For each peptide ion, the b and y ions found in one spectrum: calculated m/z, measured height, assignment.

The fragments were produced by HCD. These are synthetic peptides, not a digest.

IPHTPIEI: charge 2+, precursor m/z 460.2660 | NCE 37
132.1019	100	y1
211.1441	16	b2
225.1290	7	b4²⁺
330.1974	28	b6²⁺
348.2030	22	b3
449.2507	46	b4
546.3035	22	b5
659.3875	7	b6

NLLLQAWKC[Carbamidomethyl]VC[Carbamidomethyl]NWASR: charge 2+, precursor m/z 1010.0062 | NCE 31
175.1190	36	y1
228.1343	71	b2
333.1881	12	y3
341.2183	100	b3
454.3024	23	b4
783.3586	13	y12²⁺
793.3410	32	y6
839.9007	20	y13²⁺
892.4094	16	y7
896.4427	28	y14²⁺
1052.4401	70	y8
1180.5350	66	y9
1366.6144	70	y10
1437.6515	75	y11
1565.7100	29	y12
1678.7941	29	y13

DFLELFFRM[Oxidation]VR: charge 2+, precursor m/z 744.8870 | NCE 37
175.1190	59	y1
263.1026	100	b2
274.1874	12	y2
376.1867	42	b3
421.2228	3	y3
492.7760	9	y7²⁺
505.2293	30	b4
557.2973	3	y8²⁺
613.8394	3	y9²⁺
618.3134	8	b5
687.3735	13	y10²⁺
1068.5513	8	b8

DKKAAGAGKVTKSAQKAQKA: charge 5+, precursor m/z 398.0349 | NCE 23
209.1264	11	y4²⁺
218.1499	16	y2
222.1343	4	b4²⁺
244.1292	9	b2
257.6528	16	b5²⁺
273.1739	9	y5²⁺
276.4960	5	b9³⁺
277.8276	3	y8³⁺
309.5188	10	b10³⁺
337.2032	8	y6²⁺
343.2014	7	b11³⁺
346.2085	13	y3
350.1928	3	b8²⁺
354.2085	13	y10³⁺
372.2242	20	b3
372.7218	10	y7²⁺
385.8997	27	b12³⁺
387.2313	46	y11³⁺
414.2403	37	b9²⁺
416.2378	33	y8²⁺
417.2456	44	y4
438.5894	4	b14³⁺
443.2613	18	b4
448.9368	28	y13³⁺
463.7745	8	b10²⁺
472.6158	21	y14³⁺
480.2853	38	y9²⁺
481.2756	13	b15³⁺
491.6230	100	y15³⁺
514.2984	9	b5
515.3020	29	y16³⁺
523.9739	12	b16³⁺
530.8091	34	y10²⁺
538.9810	7	y17³⁺
545.3406	21	y5
580.3433	12	y11²⁺
673.3992	9	y6
831.4683	5	y8

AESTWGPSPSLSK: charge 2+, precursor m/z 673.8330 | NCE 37
147.1128	8	y1
201.0870	76	b2
234.1448	25	y2
288.1190	9	b3
347.2289	13	y3
358.2029	5	y7²⁺
389.1667	3	b4
434.2609	8	y4
479.7533	1	y9²⁺
531.3137	100	y5
575.2460	1	b5
618.3457	13	y6
632.2675	1	b6
715.3985	46	y7
772.4199	94	y8
958.4993	25	y9
1059.5470	4	y10
1146.5790	7	y11

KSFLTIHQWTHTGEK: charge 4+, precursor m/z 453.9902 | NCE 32
147.1128	100	y1
216.1343	8	b2
276.1554	10	y2
286.1454	9	y5²⁺
333.1768	22	y3
363.2027	11	b3
375.1808	11	y9³⁺
414.2423	5	b7²⁺
434.2245	52	y4
476.2867	8	b4
484.2528	8	y12³⁺
533.2756	17	y13³⁺
556.2827	18	b14³⁺
562.2676	64	y9²⁺
571.2834	20	y5
618.8096	17	y10²⁺
669.3335	44	y11²⁺
672.3311	8	y6
690.4185	6	b6
725.8755	50	y12²⁺
858.4105	23	y7
986.4690	13	y8
1123.5280	8	y9

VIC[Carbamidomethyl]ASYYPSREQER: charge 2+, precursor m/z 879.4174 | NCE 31
175.1190	100	y1
213.1598	29	b2
304.1616	8	y2
373.1904	47	b3
432.2201	41	y3
444.2275	14	b4
451.2279	12	y7²⁺
531.2595	11	b5
532.7596	16	y8²⁺
561.2627	12	y4
614.2913	12	y9²⁺
657.8073	14	y10²⁺
693.3259	22	y11²⁺
694.3229	11	b6
727.8403	5	b12²⁺
773.3412	55	y12²⁺
829.8832	27	y13²⁺
857.3862	18	b7
901.4486	30	y7
1064.5120	10	y8
1197.5721	8	b10
1314.6073	8	y10
1326.6147	24	b11
1385.6444	7	y11
1454.6732	7	b12
1545.6750	7	y12
1583.7158	47	b13

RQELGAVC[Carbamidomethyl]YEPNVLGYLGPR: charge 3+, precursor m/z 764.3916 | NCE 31
175.1190	8	y1
272.1717	4	y2
328.1797	5	b6²⁺
329.1932	14	y3
377.7140	9	b7²⁺
414.2096	3	b3
442.2773	9	y4
457.7293	6	b8²⁺
527.2936	5	b4
539.2609	2	b9²⁺
543.3087	34	y10²⁺
584.3151	5	b5
605.3406	9	y5
655.3522	27	b6
662.3621	52	y6
754.4206	56	b7
758.8643	5	b13²⁺
775.4461	48	y7
874.5145	12	y8
914.4512	35	b8
988.5574	13	y9
1077.5146	13	b9
1085.6102	100	y10
1206.5571	48	b10
1214.6528	10	y11
1377.7162	5	y12

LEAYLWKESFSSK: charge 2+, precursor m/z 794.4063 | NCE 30
147.1128	13	y1
234.1448	18	y2
243.1339	65	b2
314.1711	63	b3
321.1768	16	y3
468.2453	7	y4
477.2344	34	b4
499.7507	7	y8²⁺
555.2773	20	y5
556.2928	13	y9²⁺
590.3184	9	b5
637.8244	28	y10²⁺
673.3430	63	y11²⁺
684.3199	34	y6
737.8643	30	y12²⁺
776.3978	15	b6
812.4149	52	y7
998.4942	100	y8
1033.5353	3	b8
1111.5782	52	y9
1120.5674	2	b9
1274.6416	19	y10
1345.6787	29	y11
1474.7213	2	y12

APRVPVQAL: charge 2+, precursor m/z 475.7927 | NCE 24
132.1019	26	y1
203.1390	68	y2
261.1634	14	b5²⁺
310.6976	6	b6²⁺
325.1983	5	b3
331.1976	8	y3
374.7269	79	b7²⁺
410.2454	50	b8²⁺
424.2667	13	b4
527.3188	7	y5
620.3879	52	b6
748.4464	100	b7
819.4835	19	b8

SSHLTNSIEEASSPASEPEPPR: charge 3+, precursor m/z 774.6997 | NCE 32
175.1190	8	y1
312.1302	12	b3
369.2245	52	y3
425.2143	11	b4
485.2354	6	b9²⁺
490.2458	19	y9²⁺
526.2620	7	b5
549.7567	8	b10²⁺
595.3198	67	y5
640.3049	8	b6
724.3624	7	y6
727.3369	21	b7
811.3945	32	y7
840.4210	14	b8
882.4316	18	y8
969.4636	30	b9
979.4843	100	y9
1066.5164	20	y10
1098.5062	17	b10
1153.5483	25	y11
1169.5433	7	b11
1256.5753	6	b12
1353.6281	6	y13

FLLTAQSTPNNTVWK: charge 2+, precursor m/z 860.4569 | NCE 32
147.1128	32	y1
261.1598	100	b2
333.1921	27	y2
475.2915	11	b4
761.4192	18	b7
858.4468	91	y7
959.4945	34	y8
1046.5265	56	y9
1174.5851	34	y10
1245.6222	28	y11
1346.6699	24	y12